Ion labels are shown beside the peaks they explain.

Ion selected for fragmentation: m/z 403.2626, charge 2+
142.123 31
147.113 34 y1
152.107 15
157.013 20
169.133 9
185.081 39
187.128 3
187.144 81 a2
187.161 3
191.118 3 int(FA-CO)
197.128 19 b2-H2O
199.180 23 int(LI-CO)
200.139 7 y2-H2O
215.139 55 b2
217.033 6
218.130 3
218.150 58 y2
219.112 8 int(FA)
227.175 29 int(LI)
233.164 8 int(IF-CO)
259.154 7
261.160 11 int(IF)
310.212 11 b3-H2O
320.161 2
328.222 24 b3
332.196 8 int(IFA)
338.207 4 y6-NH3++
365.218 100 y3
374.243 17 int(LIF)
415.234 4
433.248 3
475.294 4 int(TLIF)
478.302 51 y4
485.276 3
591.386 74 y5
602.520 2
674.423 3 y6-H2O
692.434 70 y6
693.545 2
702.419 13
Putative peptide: LTLIFAK
Certainty: 99%
Close rivals: nothing close
Formula: C40H68N8O9
Theoretical neutral mass: 804.5109 Da
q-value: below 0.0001
Observed mass: 804.511 Da

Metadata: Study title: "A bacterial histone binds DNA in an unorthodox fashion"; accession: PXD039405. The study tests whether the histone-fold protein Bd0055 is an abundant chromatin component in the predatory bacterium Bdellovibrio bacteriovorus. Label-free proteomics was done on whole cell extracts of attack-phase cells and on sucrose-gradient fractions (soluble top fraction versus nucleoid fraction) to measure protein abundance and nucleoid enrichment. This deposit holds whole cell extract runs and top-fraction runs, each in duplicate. The sample: organism: Bdellovibrio bacteriovorus; material: cells; extract: whole cell extract; method: Q Exactive, HCD, 120 min gradient. The proteins had been digested by trypsin. Frag. method: HCD.